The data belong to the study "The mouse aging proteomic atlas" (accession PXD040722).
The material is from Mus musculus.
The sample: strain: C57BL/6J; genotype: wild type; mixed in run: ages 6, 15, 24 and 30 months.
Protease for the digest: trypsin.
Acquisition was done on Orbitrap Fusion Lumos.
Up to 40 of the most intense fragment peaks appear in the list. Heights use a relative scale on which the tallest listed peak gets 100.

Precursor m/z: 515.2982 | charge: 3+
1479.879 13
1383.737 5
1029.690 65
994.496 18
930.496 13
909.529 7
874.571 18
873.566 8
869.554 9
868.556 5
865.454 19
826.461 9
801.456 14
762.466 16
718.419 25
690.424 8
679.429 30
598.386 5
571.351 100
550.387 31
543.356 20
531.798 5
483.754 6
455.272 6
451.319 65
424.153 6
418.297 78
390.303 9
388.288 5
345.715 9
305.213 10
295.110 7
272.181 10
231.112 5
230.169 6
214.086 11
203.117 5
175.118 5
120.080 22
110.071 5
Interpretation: [TMTpro]-LH[Oxidation]FM[Oxidation]EVK[TMTpro], probability 90%
Chemical formula: C58[13C]14H116N12[15N]4O18S
Calculated monoisotopic mass: 1542.8725 Da
Matched intensity: 72%
Backbone bonds with an ion: 6 of 6
Protein: Myosin-binding protein C, cardiac-type (Mybpc3, O70468)
Location: 625-631
Taxon: Mus musculus
Residues whose order the peaks leave open: none
Fragment ions:
571.351,b(2)
418.297,b(1)
451.319,y(1)
550.387,y(2)
679.429,y(3)
718.419,b(3)
120.080,imm(F)
543.356,a(2)
865.454,b(4)
994.496,b(5)
762.466,y(4)-CH4SO
801.456,b(4)-CH4SO
930.496,b(5)-CH4SO
305.213,cleaved tag
390.303,a(1)
826.461,y(4)
690.424,a(3)
295.110,internal FM[Oxidation]
909.529,y(5)-CH4SO
424.153,internal FM[Oxidation]E
110.071,imm(H)